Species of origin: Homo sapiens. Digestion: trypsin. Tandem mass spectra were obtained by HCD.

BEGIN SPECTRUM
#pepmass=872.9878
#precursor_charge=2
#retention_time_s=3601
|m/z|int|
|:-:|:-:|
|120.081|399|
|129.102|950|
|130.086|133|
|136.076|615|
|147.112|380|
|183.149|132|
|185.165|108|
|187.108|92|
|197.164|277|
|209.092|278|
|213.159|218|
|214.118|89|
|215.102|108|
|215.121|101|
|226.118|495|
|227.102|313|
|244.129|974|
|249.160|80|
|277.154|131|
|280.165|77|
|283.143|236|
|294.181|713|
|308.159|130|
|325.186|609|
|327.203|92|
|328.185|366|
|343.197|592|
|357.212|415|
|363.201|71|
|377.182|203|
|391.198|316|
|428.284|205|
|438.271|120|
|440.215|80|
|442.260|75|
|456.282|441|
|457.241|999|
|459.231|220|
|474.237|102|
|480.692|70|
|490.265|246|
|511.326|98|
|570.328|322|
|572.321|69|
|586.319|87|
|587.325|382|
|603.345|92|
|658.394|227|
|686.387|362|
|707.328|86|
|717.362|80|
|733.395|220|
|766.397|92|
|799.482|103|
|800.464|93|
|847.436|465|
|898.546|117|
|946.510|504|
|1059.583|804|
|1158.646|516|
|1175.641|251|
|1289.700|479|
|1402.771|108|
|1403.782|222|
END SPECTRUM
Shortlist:
1) KDVLMVLVNYIYFK (prob. 0.99)
Mods: none
Elemental formula: C85H133N17O20S
Theoretical neutral mass: 1743.9634 Da
Mass error: -1.3 ppm
Neutral mass: 1743.961 Da
Peak identities: 147.112: y1, 294.181: y2, 457.241: y3, 570.328: y4, 733.395: y5, 847.436: y6, 946.510: y7, 1059.583: y8, 1158.646: y9, 1289.700: y10, 1402.771: y11, 244.129: b2, 343.197: b3, 456.282: b4, 587.325: b5, 686.387: b6, 799.482: b7, 898.546: b8, 1175.641: b10, 129.102: y1-H2O, 130.086: y1-NH3, 277.154: y2-NH3, 440.215: y3-NH3, 226.118: b2-H2O, 227.102: b2-NH3, 325.186: b3-H2O, 438.271: b4-H2O, 428.284: a4, 658.394: a6, 185.165: internal VL-CO, 187.108: internal DV-CO, 213.159: internal VL, 214.118: internal VN, 215.102: internal DV, 327.203: internal LVN, 328.185: internal DVL, 377.182: internal VNY, 391.198: internal NYI, 490.265: internal LVNY, 120.081: Imm-F, 136.076: Imm-Y